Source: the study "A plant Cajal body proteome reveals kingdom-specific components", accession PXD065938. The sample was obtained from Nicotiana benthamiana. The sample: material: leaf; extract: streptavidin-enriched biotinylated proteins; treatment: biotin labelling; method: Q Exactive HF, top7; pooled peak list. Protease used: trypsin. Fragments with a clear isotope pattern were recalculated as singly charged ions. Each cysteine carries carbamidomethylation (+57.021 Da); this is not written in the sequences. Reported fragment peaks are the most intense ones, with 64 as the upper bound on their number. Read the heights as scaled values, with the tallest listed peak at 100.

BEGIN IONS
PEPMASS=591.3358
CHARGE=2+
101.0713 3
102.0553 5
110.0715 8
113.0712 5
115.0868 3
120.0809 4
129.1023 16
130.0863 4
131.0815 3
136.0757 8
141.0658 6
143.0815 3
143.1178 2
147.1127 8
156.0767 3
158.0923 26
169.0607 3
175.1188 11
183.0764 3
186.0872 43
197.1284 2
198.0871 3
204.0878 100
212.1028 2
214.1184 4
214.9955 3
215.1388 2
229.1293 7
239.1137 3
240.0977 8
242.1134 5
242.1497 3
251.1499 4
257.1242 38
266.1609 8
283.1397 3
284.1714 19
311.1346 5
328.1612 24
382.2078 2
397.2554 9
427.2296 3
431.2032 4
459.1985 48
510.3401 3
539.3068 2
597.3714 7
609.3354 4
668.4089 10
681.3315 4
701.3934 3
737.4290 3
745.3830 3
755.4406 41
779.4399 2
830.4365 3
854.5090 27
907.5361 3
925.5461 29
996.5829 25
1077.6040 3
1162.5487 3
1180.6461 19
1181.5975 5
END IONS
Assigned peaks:
immonium H 110.07
internal AA-CO 115.09
y1-H2O 129.10
y1-NH3 130.09
internal AA 143.08
y1 147.11
a2 158.09
b2-NH3 169.06
b2 186.09
internal AAA 214.12
a3 229.13
b3-H2O 239.11
b3-NH3 240.10
internal AAV 242.15
internal LH 251.15
b3 257.12
y2-H2O 266.16
y2 284.17
b4-NH3 311.13
b4 328.16
y3 397.26
b5 427.23
y4 510.34
y5 597.37
y6 668.41
y7-H2O 737.43
y7 755.44
y8 854.51
y9-H2O 907.54
y9 925.55
y10 996.58
Best match: NAAAVSASILHK
Match probability: 0.99
Molecular formula: C51H88N16O16; Mass error: +0.5 ppm; Cleavages seen: 10 of 11; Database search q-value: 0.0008; Precursor neutral mass: 1180.657 Da; Stretches of unproven order: N1-A2